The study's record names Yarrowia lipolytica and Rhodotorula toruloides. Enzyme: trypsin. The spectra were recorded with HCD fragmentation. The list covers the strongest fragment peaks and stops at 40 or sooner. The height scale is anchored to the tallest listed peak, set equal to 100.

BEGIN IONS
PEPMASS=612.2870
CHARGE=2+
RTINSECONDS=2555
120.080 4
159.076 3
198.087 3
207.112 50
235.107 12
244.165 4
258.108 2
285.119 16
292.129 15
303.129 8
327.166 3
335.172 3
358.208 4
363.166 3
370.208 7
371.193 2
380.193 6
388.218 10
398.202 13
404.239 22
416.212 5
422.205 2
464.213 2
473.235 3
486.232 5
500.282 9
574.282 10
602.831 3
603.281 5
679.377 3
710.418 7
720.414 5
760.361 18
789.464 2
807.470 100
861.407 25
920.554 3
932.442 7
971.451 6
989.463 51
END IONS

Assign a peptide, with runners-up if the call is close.
* SFGATWTDNPK, firm

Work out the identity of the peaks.
immonium F at 120.080, a2 at 207.112, b2 at 235.107, y2 at 244.165, b3 at 292.129, a4 at 335.172, y3 at 358.208, b4 at 363.166, y7-H2O²⁺ at 422.205, b5 at 464.213, y4 at 473.235, y9-H2O²⁺ at 486.232, y5 at 574.282, prec-H2O²⁺ at 603.281, y6 at 760.361, y7 at 861.407, y8 at 932.442, y9-H2O at 971.451, y9 at 989.463
Probably co-isolated: ASGSIPPLPAGQK (2+, m/z 611.84): b2 at 159.076, b4 at 303.129, b5 at 416.212, y5 at 500.282, y7 at 710.418, y8 at 807.470, y9 at 920.554